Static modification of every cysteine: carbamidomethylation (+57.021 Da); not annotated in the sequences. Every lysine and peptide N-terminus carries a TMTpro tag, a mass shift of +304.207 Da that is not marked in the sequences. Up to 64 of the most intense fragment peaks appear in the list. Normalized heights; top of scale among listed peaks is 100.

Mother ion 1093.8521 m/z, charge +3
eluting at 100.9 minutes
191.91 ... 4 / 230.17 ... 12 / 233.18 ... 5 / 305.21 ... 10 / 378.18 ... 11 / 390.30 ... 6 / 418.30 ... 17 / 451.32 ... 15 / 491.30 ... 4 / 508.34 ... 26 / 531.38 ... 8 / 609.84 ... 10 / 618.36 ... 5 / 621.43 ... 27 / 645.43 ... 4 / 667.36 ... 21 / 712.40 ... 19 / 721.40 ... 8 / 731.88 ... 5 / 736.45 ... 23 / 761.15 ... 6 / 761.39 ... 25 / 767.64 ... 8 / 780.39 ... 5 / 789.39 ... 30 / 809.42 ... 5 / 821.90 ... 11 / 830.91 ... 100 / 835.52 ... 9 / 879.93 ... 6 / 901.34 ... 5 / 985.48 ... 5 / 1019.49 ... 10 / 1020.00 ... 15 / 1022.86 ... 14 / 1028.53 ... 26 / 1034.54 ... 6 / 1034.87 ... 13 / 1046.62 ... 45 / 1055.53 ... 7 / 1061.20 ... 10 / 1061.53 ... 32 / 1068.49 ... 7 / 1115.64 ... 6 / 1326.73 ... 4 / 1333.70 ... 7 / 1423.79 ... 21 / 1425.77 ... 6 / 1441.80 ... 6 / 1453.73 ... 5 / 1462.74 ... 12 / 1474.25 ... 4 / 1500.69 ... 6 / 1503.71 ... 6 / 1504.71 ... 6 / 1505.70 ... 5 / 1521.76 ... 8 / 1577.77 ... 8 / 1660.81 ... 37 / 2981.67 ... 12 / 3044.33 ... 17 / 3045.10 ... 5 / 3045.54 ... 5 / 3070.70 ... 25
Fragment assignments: 830.91 = b12-H3PO4++; 1046.62 = y7; 1660.81 = b12-H3PO4; 1061.53 = prec-H3PO4+++ iso1; 789.39 = b11++; 621.43 = y3; 508.34 = y2; 761.39 = y11++; 736.45 = y4; 1423.79 = y11-H3PO4; 667.36 = b9++; 712.40 = y11-H3PO4++; 418.30 = b1; 451.32 = y1; 1462.74 = b10; 305.21 = cleaved tag; 609.84 = b8++; 1061.20 = prec-H3PO4+++; 835.52 = y5; 1521.76 = y11; 1577.77 = b11; 531.38 = b2; 1068.49 = b16-H3PO4++; 1333.70 = b9; 390.30 = a1; 1115.64 = y8-H3PO4; 731.88 = b10++; 780.39 = b11-H2O++; 645.43 = b3; 1326.73 = y10-H3PO4
Putative peptide: LLNSTNRDDEDT[Phospho]PPNS[Phospho]PNVDLGK [confident]
Modified residues: phosphorylation on T12 and phosphorylation on S16 | Molecular formula: C119[13C]14H219N33[15N]4O54P2 | Calculated monoisotopic mass: 3278.5354 Da | Share of listed intensity explained: 66%

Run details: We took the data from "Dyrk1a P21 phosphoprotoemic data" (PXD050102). The analysed material came from Mus musculus. Sample details: material: whole brain; time: postnatal day 21; extract: phosphopeptide immunoaffinity enrichment. Digested with trypsin. Acquired on Orbitrap Fusion with HCD.